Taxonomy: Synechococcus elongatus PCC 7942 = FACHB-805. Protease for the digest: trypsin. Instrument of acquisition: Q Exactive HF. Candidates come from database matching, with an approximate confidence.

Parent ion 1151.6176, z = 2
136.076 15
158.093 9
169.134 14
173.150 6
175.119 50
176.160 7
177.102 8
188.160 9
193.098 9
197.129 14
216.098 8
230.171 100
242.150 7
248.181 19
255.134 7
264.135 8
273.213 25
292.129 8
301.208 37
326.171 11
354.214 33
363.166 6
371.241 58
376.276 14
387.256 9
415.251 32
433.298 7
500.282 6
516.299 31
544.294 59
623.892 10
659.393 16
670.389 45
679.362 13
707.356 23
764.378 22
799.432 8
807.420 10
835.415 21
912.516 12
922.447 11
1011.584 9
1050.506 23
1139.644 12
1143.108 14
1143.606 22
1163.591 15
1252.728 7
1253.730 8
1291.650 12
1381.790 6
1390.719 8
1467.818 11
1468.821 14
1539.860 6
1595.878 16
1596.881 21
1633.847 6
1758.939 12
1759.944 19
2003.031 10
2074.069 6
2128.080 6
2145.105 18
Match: (tmt)-ANEYGASQIQVLEGLEPVR
Confidence: 99%
Modifications: a TMT 6/10/11-plex tag on the N-terminus
Chemical formula: C98[13C]4H165N26[15N]O33
Calculated monoisotopic mass: 2301.2168 Da
Intensity explained: 83%
Bonds covered: 16 of 18
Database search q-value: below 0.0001
Protein: DNA gyrase subunit B (SEB0035, Q8GIT7)
Measured neutral mass: 2301.221 Da
Order not fixed by the main ion series: G14-L15, P17-V18
Fragment matches: 175.119 (y1) | 371.241 (y3) | 500.282 (y4) | 670.389 (y6) | 799.432 (y7) | 912.516 (y8) | 1011.584 (y9) | 1139.644 (y10) | 1252.728 (y11) | 1467.818 (y13) | 1595.878 (y15) | 1758.939 (y16) | 301.208 (b1) | 415.251 (b2) | 544.294 (b3) | 707.356 (b4) | 764.378 (b5) | 835.415 (b6) | 922.447 (b7) | 1050.506 (b8) | 1163.591 (b9) | 1291.650 (b10) | 1390.719 (b11) | 158.093 (y1-NH3) | 354.214 (y3-NH3) | 273.213 (a1) | 387.256 (a2) | 516.299 (a3) | 679.362 (a4) | 807.420 (a6) | 1143.108 (p-NH3(2+)) | 169.134 (int PV-CO) | 197.129 (int PV) | 216.098 (int SQ) | 242.150 (int QI) | 292.129 (int YGA) | 326.171 (int EPV) | 136.076 (immonium Y) | 230.171 (cleaved tag) | 1143.606 (p-NH3(2+) M+1) | 1253.730 (y11 M+1) | 1468.821 (y13 M+1) | 1596.881 (y15 M+1) | 1759.944 (y16 M+1)